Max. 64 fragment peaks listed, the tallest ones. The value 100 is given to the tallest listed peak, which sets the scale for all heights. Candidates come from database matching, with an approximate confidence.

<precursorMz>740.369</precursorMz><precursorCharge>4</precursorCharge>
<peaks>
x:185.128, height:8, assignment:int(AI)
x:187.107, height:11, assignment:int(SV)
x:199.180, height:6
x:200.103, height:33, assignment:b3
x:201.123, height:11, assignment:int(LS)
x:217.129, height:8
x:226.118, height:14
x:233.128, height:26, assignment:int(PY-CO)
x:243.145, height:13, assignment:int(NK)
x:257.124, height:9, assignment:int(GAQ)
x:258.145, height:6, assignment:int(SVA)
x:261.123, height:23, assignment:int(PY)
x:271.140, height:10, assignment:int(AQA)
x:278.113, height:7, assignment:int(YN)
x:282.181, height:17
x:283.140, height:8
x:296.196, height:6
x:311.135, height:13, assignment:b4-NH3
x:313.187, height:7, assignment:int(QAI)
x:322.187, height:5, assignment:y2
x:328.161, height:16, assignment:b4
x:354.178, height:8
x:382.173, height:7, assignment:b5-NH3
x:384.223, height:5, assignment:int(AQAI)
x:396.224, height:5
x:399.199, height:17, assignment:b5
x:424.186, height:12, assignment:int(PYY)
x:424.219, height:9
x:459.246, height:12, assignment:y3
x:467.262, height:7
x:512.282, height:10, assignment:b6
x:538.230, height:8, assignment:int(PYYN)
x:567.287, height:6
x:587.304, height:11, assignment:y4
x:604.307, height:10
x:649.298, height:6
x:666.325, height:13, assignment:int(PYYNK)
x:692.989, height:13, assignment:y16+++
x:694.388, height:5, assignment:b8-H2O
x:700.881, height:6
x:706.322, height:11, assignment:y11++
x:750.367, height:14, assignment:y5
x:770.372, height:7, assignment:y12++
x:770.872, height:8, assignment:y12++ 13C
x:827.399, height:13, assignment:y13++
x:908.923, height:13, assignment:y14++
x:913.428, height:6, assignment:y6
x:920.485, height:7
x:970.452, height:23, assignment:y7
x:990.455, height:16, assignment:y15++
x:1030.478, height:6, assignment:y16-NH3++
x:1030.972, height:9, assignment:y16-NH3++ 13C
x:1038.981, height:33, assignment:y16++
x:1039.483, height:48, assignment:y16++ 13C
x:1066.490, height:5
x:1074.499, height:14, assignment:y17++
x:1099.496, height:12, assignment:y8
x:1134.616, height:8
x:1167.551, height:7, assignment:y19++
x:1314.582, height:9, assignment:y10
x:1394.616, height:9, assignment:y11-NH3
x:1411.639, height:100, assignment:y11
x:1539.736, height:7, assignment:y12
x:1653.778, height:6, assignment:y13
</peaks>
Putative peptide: AGAQAILSVAPYYNKPSQEGYYQHFR [very strong]
Molecular formula: C136H196N36O39 | Calculated mass: 2957.4460 Da | Share of listed intensity explained: 83% | Bonds covered: 20 of 25 | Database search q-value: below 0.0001 | Species: Chlorobaculum tepidum | Precursor neutral mass: 2957.447 Da | Residues the ladder does not order: A1-A3, S8-V9, S17-Q18, F25-R26

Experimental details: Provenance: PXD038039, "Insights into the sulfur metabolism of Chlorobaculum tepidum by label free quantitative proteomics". Organism: Chlorobaculum tepidum TLS. Conditions of this sample: material: whole cell lysate; time: 20 hours post incubation. Peptides were produced with trypsin as the protease. Fragmentation | HCD.